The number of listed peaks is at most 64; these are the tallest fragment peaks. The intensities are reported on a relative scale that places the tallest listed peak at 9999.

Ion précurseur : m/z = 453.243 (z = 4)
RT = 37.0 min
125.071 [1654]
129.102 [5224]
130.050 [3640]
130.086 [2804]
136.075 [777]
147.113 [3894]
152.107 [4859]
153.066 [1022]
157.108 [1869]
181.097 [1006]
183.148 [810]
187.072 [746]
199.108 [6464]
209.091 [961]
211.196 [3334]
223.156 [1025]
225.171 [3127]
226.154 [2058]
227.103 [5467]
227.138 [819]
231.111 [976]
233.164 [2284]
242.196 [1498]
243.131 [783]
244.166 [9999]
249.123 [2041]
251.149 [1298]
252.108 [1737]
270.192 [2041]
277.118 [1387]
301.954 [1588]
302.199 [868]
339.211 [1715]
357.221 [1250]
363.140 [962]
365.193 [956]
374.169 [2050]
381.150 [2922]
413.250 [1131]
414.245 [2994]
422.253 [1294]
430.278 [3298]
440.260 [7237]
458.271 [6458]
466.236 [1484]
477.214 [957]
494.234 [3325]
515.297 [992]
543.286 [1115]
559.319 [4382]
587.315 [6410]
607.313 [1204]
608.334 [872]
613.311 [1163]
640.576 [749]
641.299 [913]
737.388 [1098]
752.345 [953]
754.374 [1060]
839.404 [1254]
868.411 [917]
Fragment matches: 129.102 [y1-H2O], 130.086 [y1-NH3], 147.113 [y1], 226.154 [y2-H2O], 227.138 [y2-NH3], 242.196 [a2], 244.166 [y2], 270.192 [b2], 339.211 [b3-H2O], 357.221 [b3], 363.140 [ENH-H2O internal], 365.193 [NHI internal], 374.169 [PEF internal], 381.150 [ENH internal], 430.278 [a4], 440.260 [b4-H2O], 458.271 [b4], 494.234 [IENH internal], 559.319 [a5], 587.315 [b5], 737.388 [y6]
Possible sequences:
#1 RLSTEPEFIENHIPK: near certain
Formula: C81H128N22O25
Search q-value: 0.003
From protein: Serpin-Z4 (PAZ1, P06293)
Protein positions: 262-276
Measured neutral mass: 1808.943 Da

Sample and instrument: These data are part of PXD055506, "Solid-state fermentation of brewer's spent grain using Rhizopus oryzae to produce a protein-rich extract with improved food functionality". Organisms in this study: Hordeum vulgare and Rhizopus arrhizus. Experimental condition: treatment: solid-state fermentation with Rhizopus oryzae. Protease used: trypsin. The peptide ions were fragmented by HCD; the mass spectrometer was Q Exactive HF.